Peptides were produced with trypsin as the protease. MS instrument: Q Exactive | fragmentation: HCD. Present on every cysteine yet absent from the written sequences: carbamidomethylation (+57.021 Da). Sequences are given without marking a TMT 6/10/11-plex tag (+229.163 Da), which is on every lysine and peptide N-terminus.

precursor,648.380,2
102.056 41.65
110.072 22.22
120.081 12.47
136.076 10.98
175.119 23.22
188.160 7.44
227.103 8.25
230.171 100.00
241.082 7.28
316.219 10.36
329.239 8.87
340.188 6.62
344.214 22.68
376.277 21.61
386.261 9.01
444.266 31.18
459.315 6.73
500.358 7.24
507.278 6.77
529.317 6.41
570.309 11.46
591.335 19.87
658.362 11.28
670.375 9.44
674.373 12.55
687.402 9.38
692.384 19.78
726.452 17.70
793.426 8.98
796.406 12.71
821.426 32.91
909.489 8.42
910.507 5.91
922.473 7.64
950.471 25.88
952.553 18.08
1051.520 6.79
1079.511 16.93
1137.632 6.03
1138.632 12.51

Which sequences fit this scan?
NPEPELLVR, firm

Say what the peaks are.
immonium E = 102.056, y1 = 175.119, tag ion = 230.171, a1 = 316.219, internal PEL = 340.188, b1 = 344.214, y4 = 500.358, b3 = 570.309, y6 = 726.452, b5 = 796.406, b6 = 909.489, y8 = 952.553

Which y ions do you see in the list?
y1, y4, y6 and y8.

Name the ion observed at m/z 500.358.
The peak at m/z 500.358 is the ion y4, which here means the last 4 residues (LLVR), charge 1+.